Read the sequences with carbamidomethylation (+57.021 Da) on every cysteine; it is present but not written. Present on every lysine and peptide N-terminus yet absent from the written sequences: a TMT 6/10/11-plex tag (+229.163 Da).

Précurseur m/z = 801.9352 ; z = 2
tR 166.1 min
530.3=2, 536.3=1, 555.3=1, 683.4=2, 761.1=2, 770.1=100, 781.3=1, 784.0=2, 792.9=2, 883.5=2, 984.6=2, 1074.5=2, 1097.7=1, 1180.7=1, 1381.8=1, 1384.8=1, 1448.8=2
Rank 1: EM[Oxidation]ITSLFCK [90%]
Mods: oxidation on M2; Calculated monoisotopic mass: 1601.8563 Da; Error: -0.3 ppm; Share of listed intensity explained: 8%; Bonds covered: 5 of 8; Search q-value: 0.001
Fragment annotation:
530.3=2 "?", 536.3=1 "y2", 555.3=1 "?", 683.4=2 "y3", 761.1=2 "?", 770.1=100 "?", 781.3=1 "?", 784.0=2 "?", 792.9=2 "precursor-H2O(2+)", 883.5=2 "y5", 984.6=2 "y6", 1074.5=2 "?", 1097.7=1 "y7", 1180.7=1 "?", 1381.8=1 "?", 1384.8=1 "?", 1448.8=2 "?"

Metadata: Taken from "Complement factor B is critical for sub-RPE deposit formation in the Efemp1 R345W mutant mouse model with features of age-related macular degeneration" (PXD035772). The specimen is from Mus musculus. Whole eyes minus lens; reduction, alkylation, ethanol-chloroform precipitation, trypsin digestion, TMT11 labelling, pooled, high-pH reversed-phase fractionation into 12 fractions, SPS-MS3 on Orbitrap Fusion Lumos. Protease for the digest: trypsin. Mass spectrometer: Orbitrap Fusion Lumos. Fragmentation method: CID. Fragment tolerance: 0.5 m/z.